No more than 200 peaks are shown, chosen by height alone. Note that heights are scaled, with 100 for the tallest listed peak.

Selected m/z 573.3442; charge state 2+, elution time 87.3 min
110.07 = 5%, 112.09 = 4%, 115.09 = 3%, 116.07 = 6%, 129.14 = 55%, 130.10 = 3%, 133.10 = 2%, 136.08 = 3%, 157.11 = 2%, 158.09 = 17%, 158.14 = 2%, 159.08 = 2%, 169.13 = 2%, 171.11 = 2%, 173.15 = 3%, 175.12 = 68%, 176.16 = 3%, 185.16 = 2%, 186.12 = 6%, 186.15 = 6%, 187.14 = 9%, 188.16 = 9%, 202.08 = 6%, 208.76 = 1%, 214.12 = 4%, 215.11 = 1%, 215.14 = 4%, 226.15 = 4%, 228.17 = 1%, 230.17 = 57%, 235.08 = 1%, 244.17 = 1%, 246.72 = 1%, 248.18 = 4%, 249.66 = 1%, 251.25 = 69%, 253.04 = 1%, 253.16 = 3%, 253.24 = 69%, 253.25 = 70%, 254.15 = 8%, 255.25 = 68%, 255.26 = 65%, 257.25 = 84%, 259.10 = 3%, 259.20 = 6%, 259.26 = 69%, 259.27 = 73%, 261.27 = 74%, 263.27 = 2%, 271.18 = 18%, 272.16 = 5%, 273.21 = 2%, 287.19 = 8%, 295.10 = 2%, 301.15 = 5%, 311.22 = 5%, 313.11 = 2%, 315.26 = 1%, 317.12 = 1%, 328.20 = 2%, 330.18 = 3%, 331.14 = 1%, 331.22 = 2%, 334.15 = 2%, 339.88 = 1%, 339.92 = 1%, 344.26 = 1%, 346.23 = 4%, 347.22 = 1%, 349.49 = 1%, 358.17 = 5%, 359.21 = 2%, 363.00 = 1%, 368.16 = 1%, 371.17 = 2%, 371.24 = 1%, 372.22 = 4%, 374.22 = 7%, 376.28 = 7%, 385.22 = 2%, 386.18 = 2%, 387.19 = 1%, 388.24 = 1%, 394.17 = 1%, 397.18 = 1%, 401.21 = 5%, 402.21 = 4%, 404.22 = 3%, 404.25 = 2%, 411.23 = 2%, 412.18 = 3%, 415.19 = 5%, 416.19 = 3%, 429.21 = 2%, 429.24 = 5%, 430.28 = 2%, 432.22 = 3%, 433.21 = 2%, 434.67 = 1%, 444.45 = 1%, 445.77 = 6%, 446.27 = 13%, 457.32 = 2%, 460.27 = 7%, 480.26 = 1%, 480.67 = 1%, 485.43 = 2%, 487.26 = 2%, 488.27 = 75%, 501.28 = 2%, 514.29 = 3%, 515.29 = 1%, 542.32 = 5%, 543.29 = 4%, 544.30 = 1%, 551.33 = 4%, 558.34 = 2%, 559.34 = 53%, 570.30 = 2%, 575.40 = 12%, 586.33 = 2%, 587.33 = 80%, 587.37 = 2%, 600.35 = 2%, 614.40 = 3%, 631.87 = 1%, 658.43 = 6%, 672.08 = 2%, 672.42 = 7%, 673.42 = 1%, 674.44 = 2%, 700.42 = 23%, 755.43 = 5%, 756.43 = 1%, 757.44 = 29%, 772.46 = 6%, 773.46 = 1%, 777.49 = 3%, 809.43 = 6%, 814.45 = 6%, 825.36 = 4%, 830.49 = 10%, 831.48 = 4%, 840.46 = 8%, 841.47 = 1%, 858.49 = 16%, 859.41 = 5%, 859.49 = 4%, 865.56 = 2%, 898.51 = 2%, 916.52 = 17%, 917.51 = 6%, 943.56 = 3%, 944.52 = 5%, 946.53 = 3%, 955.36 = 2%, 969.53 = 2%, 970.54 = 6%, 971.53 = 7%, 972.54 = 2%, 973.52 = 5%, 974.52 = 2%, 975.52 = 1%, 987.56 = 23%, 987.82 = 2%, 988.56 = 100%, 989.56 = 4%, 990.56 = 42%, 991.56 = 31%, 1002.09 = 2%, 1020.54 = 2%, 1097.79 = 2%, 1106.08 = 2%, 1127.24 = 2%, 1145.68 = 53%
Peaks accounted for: R-NH3 immonium at 112.09, reporter at 129.14, y1-H2O at 157.11, y1-NH3 at 158.09, y1 at 175.12, cleaved tag at 230.17, IGT-H2O internal at 254.15, a1 at 259.20, y2-NH3 at 271.18, IGT internal at 272.16, b1 at 287.19, SNV internal at 301.15, a2 at 346.23, y3-H2O at 371.24, y3-NH3 at 372.22, b2 at 374.22, y4-NH3 at 429.24, y4 at 446.27, a3 at 460.27, b3 at 488.27, y5-NH3 at 542.32, a4 at 559.34, b4 at 587.33, y6 at 658.43, b5 at 700.42, b6 at 757.44, a7 at 830.49, b7 at 858.49, b7 isotope at 859.49, p at 1145.68
ID: (tmt)-GSNVIGTLR [high, 99%]
Modifications: a TMT 6/10/11-plex tag on the N-terminus
Chemical formula: C46[13C]4H89N14[15N]O15
Precursor error: -2.5 ppm
Share of listed intensity explained: 35%
Cleavages seen: 8 of 8
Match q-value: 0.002
Taxon: Mytilus galloprovincialis
Precursor neutral mass: 1144.674 Da

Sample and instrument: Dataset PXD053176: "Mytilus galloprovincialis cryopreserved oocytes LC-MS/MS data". The specimen is from Mytilus galloprovincialis. Conditions of this sample: material: oocytes; multiplexed conditions: seawater control, DMSO 1.5 M, ethylene glycol 1.5 M, each cryoprotectant with flash freezing or monitored slow freezing; fraction: 5. Proteolytic enzyme: trypsin. The instrument was LTQ Orbitrap Elite.